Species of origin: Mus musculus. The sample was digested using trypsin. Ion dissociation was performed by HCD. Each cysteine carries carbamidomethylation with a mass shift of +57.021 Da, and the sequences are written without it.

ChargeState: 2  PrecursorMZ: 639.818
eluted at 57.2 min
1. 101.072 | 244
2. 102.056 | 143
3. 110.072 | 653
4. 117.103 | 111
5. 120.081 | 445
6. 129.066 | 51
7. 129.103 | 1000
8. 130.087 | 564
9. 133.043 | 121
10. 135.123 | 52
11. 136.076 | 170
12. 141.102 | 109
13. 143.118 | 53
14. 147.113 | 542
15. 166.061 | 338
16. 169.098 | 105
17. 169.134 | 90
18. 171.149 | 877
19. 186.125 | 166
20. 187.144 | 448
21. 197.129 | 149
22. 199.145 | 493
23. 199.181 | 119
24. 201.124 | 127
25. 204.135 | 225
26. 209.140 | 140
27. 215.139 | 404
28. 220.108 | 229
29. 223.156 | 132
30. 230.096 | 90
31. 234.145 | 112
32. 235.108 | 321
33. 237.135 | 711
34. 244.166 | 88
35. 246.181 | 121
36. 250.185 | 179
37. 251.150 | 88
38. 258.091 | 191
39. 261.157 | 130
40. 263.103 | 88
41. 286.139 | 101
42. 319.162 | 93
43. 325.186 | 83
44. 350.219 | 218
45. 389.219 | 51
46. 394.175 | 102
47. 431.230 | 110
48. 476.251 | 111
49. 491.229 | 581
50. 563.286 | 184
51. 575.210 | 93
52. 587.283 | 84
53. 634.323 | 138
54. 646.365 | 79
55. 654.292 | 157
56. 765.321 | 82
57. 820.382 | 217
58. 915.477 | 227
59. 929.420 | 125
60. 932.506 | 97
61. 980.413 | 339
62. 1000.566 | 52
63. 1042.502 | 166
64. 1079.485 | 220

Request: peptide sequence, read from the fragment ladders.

The precursor appears at m/z 639.818 with charge 2+; its neutral mass is 1277.621 Da.

y-ion series, C-terminus onward, starting at 19.018 (water plus a proton):
y1 147.113: +128.095 = K
y2 234.145: +87.032 = S
y3 394.175: +160.030 = C(+57.02)
y4 491.229: +97.054 = P
y5 654.292: +163.063 = Y
y7 929.420: +275.128 = maybe F + Q, or K + M(+15.99); order not shown
y8 1042.502: +113.082 = L/I
Step from the last y ion to MH+: 236.13 = maybe H + V; order not shown

With a proton (1.007) as the starting point, the b ladder from the N-terminus reads:
b2 237.135: +236.128 = maybe H + V; order not shown
b3 350.219: +113.084 = L/I

Reading, N- to C-terminus: [236.128]L[275.128]YPCSK (unresolved stretches are given as masses). Leu and Ile weigh the same, so both are written L.

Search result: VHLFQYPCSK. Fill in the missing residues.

Gap 236.128 -> VH (236.127)
Gap 275.128 -> FQ (275.127)
Calculated mass 1277.623 Da; observed 1277.621 Da.

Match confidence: 0.99
Assignments: imm(Q) = 101.072 | imm(H) = 110.072 | imm(F) = 120.081 | y1-H2O+ = 129.103 | y1-NH3+ = 130.087 | imm(C(cam)) = 133.043 | imm(Y) = 136.076 | y1+ = 147.113 | a2+ = 209.140 | y2+ = 234.145 | b2+ = 237.135 | b3+ = 350.219 | int. LFQ = 389.219 | y3+ = 394.175 | y4+ = 491.229 | y5+ = 654.292 | y6-NH3+ = 765.321 | y7+ = 929.420 | y8+ = 1042.502